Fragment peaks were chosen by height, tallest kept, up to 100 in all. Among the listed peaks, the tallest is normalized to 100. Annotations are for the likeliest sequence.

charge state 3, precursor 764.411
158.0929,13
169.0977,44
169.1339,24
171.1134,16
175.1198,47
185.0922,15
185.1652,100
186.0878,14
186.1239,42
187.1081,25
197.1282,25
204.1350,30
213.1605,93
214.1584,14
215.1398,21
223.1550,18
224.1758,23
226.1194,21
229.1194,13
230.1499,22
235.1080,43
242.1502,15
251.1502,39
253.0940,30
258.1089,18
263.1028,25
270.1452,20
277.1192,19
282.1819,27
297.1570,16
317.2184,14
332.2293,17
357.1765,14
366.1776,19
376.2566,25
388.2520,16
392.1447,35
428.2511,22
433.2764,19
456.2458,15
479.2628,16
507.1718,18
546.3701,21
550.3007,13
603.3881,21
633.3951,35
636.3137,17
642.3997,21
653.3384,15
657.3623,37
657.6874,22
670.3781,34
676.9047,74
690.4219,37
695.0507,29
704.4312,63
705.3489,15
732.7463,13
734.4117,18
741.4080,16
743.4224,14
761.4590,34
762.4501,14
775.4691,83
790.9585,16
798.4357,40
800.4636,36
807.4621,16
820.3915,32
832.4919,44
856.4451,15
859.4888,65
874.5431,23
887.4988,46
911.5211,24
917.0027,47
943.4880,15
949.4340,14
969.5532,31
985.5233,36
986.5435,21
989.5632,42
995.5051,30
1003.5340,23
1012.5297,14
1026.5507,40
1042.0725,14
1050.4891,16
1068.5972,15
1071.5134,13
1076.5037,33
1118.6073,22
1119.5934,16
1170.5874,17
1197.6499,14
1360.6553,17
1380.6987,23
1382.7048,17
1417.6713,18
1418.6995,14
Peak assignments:
- 376.2566: y3
- 633.3951: y6
- 704.4312: y7
- 775.4691: y8
- 874.5431: y9
- 989.5632: y10
- 1118.6073: y11
- 1380.6987: y13
- 171.1134: b1
- 428.2511: b3
- 670.3781: b5
- 798.4357: b6
- 911.5211: b7
- 1026.5507: b8
- 282.1819: b2-NH3
- 242.1502: int. VAA
- 357.1765: int. QID
- 392.1447: int. DFE
- 507.1718: int. DFED
Call: (+57.02)-LKELEQIDFEDVAASGLTKK
P(correct): 0.75
Not ruled out: LK(+57.02)ELEQIDFEDVAASGLTKK (confidence 0.10)
The doubt is over which residue is modified.
Protein: Small ribosomal subunit protein uS2 (rpsB, A0ABY6ICF2); Precursor neutral mass: 2290.211 Da

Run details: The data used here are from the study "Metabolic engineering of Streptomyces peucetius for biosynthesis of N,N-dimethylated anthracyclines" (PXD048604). Sample origin: Streptomyces peucetius subsp. caesius. Cleavage enzyme: trypsin. The instrument in this experiment was Q Exactive HF; ions were fragmented by HCD.